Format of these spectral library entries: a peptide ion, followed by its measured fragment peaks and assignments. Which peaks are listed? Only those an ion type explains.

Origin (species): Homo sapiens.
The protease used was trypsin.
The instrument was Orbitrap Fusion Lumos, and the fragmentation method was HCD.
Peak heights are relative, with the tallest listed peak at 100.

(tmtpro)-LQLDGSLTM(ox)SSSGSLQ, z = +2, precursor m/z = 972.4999
147.08,36 = y1;260.16,19 = y2;305.21,26 = intact tag;390.30,24 = a1;418.30,100 = b1;546.36,24 = b2;659.44,23 = b3;774.47,49 = b4;
831.49,15 = b5;890.52,8 = a6;900.51,18 = b6-18;918.52,46 = b6;1003.61,8 = a7;1013.59,15 = b7-18;1031.60,51 = b7;1114.64,23 = b8-18;
1132.65,34 = b8;1261.67,8 = b9-18;1279.68,11 = b9;1366.72,9 = b10
How sure: 0.99

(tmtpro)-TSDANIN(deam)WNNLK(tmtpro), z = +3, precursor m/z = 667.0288
159.09,30 = imm. W;305.21,9 = intact tag;406.26,8 = b1;451.32,77 = y1;493.29,7 = b2;564.40,28 = y2;608.32,35 = b3;678.45,22 = y3;
679.36,27 = b4;765.41,11 = a5;775.46,11 = y4-17;792.49,31 = y4;793.40,100 = b5;878.49,10 = a6;906.48,33 = b6;1004.48,7 = b7-17;
1021.51,22 = b7;1076.57,6 = y6-17;1093.59,11 = y6
How sure: 0.99

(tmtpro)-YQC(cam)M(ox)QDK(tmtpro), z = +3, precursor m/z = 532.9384
276.10,5 = int M(ox)Q;305.21,23 = intact tag;308.07,5 = int C(cam)M(ox);338.70,9 = y3-18^2;440.28,15 = a1;451.32,71 = y1;468.28,86 = b1;511.61,6 = precursor-64^3;
566.35,74 = y2;568.34,12 = a2;596.34,100 = b2;676.39,7 = y3-18;677.38,47 = y3-17;694.41,37 = y3;728.37,17 = a3;739.34,7 = b3-17;
756.37,38 = b3;777.44,6 = y4-64;903.41,7 = b4
How sure: 0.99